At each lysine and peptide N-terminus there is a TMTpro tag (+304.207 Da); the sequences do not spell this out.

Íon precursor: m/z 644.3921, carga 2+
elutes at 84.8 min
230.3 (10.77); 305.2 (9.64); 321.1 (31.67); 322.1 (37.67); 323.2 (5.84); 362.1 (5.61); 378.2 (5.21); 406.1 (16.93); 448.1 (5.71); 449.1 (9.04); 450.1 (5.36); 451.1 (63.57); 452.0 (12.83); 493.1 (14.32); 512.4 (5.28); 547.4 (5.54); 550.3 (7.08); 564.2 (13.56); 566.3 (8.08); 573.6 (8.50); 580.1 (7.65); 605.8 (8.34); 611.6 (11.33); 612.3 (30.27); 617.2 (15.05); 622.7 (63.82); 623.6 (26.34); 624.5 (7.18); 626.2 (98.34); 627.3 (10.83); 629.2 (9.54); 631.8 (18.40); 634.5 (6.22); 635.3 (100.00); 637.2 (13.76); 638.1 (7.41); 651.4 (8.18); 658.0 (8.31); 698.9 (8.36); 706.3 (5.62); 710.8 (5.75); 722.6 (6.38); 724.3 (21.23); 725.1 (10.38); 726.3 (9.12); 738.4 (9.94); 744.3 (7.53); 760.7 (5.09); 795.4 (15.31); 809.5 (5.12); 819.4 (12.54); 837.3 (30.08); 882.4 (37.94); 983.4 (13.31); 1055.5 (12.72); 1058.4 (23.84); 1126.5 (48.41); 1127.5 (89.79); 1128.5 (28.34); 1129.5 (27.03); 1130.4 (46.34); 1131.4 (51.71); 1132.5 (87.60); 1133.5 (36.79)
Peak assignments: 451.1 y1 +K, 564.2 y2 +I, 651.4 y3 +S, 738.4 y4 +S, 795.4 y5 +G, 882.4 y6 +S, 406.1 b1 +T, 493.1 b2 +S, 550.3 b3 +G, 637.2 b4 +S, 724.3 b5 +S, 837.3 b6 +I, 547.4 y2-NH3, 706.3 b5-H2O, 819.4 b6-H2O, 378.2 a1, 635.3 p-H2O²⁺, 452.0 y1 iso1, 638.1 b4 iso1
Call: TSGSSIK
Estimated confidence: 0.55
Also possible: TSASSVK, 0.35; other, 0.10

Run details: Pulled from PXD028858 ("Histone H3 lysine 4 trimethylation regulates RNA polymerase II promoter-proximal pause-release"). The sample originates from Mus musculus. Sample details: strain: E14 embryonic stem cells, DPY30-mAID; material: cells; extract: immunoprecipitate; mixed conditions: vehicle (DMSO) 0 h and auxin 8 h; anti-RNA polymerase II and IgG control pull-downs. Peptides were generated by digestion with trypsin. Which instrument and fragmentation? Orbitrap Fusion Lumos and CID. Fragment masses are of low resolution, good to about 0.5 m/z.